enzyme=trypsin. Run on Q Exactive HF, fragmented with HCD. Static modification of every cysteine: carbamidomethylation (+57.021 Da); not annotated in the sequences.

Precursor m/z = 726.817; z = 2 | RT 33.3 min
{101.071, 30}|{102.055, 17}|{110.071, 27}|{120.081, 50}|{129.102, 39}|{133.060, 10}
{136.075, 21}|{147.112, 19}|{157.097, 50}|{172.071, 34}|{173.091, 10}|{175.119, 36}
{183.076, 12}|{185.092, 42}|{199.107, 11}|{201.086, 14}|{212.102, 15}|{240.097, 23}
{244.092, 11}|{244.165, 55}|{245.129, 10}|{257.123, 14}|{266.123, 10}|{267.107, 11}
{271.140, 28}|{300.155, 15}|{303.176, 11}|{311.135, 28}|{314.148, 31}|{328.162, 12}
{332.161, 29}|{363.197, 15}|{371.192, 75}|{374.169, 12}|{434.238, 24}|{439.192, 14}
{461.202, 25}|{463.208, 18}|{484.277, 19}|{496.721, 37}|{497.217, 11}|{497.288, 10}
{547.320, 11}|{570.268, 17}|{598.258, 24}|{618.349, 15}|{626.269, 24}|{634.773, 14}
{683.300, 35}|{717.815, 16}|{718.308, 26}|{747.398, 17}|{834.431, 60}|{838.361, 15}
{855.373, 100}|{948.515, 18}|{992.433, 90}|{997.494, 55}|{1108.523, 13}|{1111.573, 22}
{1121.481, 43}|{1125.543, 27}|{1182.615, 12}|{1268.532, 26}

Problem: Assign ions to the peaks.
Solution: y1 175.119, y2 303.176, y3 463.208, y4 626.269, y6 855.373, y7 992.433, y7^2 496.721, y8 1121.481, y9 1268.532, y9^2 634.773, y10^2 683.300, b2 185.092, b3 332.161, b4 461.202, b5 598.258, b3-H2O 314.148, a2 157.097, a5 570.268, precursor-H2O^2 717.815, precursor-NH3^2 718.308, int. PF 245.129, int. HQ 266.123, int. EH 267.107, int. PFE 374.169, Q immonium 101.071, E immonium 102.055, H immonium 110.071, F immonium 120.081, Y immonium 136.075

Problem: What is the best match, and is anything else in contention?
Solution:
#1 SPFEHQTYCQR (confidence 99%)

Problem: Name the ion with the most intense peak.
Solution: Assignment for m/z 855.373: y6, i.e. the last 6 residues (QTYCQR), charge 1+.